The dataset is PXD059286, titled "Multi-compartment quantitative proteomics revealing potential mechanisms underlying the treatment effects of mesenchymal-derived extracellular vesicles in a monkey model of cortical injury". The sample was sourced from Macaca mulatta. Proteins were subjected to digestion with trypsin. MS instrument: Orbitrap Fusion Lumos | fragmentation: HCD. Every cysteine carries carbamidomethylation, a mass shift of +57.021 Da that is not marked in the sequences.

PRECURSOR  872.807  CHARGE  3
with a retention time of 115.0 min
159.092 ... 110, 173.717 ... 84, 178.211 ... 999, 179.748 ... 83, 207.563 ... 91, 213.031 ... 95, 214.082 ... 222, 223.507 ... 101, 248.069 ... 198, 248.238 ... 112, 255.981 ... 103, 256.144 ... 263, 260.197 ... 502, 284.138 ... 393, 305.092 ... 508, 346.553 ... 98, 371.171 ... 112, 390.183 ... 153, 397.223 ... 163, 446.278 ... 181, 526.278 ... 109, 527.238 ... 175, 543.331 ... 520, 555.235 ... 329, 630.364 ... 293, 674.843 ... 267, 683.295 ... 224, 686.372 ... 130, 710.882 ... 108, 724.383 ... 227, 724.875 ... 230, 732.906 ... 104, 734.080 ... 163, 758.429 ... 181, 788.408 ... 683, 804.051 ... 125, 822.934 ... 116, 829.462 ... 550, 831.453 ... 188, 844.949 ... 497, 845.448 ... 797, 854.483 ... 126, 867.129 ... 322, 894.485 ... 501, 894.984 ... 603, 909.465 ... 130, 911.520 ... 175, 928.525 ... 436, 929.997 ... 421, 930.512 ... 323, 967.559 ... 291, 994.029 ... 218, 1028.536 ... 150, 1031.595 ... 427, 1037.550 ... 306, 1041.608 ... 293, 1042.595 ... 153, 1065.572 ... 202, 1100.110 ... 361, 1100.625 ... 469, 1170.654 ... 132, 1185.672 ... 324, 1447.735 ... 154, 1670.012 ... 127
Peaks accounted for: 260.197 (y(2)), 446.278 (y(3)), 543.331 (y(4)), 630.364 (y(5)), 758.429 (y(6)), 829.462 (y(7)), 928.525 (y(8)), 1041.608 (y(9)), 854.483 (y(15)²⁺), 967.559 (y(17)²⁺), 1031.595 (y(18)²⁺), 1100.110 (y(19)²⁺), 248.069 (b(2)), 305.092 (b(3)), 555.235 (b(5)), 683.295 (b(6)), 909.465 (b(8)), 1065.572 (b(9)), 674.843 (b(12)²⁺), 1447.735 (b(13)), 724.383 (b(13)²⁺), 788.408 (b(14)²⁺), 844.949 (b(15)²⁺), 894.485 (b(16)²⁺), 929.997 (b(17)²⁺), 994.029 (b(18)²⁺), 1037.550 (b(19)²⁺), 390.183 (b(7)-NH3²⁺), 1028.536 (b(19)-H2O²⁺), 527.238 (a(5)), 867.129 (p-NH3³⁺), 256.144 (internal PW-CO), 284.138 (internal PW), 371.171 (internal SPW), 397.223 (internal PWL), 159.092 (imm(W)), 845.448 (b(15)²⁺ iso1), 894.984 (b(16)²⁺ iso1)
Putative IDs:
* SCGLHQLLRGPEVQLVAQSPWLK (99%)
Chemical formula: C117H190N34O32S; Calculated monoisotopic mass: 2615.4006 Da; Measured neutral mass: 2615.399 Da; Residues the ladder does not order: S1-C2, G10-E12, L22-K23